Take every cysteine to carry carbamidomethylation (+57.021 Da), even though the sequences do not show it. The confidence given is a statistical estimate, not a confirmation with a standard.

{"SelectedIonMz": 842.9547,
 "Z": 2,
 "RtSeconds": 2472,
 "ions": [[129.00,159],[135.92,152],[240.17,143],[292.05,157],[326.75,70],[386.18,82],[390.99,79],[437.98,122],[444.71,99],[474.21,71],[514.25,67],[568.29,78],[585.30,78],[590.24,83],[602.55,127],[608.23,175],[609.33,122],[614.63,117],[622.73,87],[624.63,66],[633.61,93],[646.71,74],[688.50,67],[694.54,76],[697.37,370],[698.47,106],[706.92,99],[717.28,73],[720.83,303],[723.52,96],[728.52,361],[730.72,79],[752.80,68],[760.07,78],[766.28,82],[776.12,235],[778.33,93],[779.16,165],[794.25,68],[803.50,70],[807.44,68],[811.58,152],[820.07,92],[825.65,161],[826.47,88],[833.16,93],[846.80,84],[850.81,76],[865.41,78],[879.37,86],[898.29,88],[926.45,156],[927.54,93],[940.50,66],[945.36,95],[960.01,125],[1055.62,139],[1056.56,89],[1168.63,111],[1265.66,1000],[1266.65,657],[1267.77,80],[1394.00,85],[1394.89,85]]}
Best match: YQKPLEDILAQNPR
Chance of being right: 99%
Modified residues: none; Theoretical neutral mass: 1683.8944 Da; Precursor mass error: +0.3 ppm; Share of listed intensity explained: 43%; Bond coverage: 9 of 13; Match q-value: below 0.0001; Residues the ladder does not order: Y1-Q2, N12-R14
Ion assignments: 292.05 -> b2, 386.18 -> y3, 437.98 -> b7++, 514.25 -> y4, 568.29 -> y5-NH3, 585.30 -> y5, 633.61 -> y11++, 688.50 -> y12-H2O++, 697.37 -> y12++, 811.58 -> y7, 926.45 -> y8, 927.54 -> y8 13C, 1055.62 -> y9, 1056.56 -> y9 13C, 1168.63 -> y10, 1265.66 -> y11, 1266.65 -> y11 13C, 1394.00 -> y12, 1394.89 -> y12 13C

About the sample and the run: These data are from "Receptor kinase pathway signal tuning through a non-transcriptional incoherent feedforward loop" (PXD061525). The sample originates from Arabidopsis thaliana. The sample: treatment: CLE45 peptide; material: roots; dose: 20 nM; time: 3 h treatment; extract: anti-GFP immunoprecipitate, gel lane 15-250 kDa. Digest: trypsin. Instrument of acquisition: Orbitrap Fusion. Fragment m/z values are accurate only to about 0.5.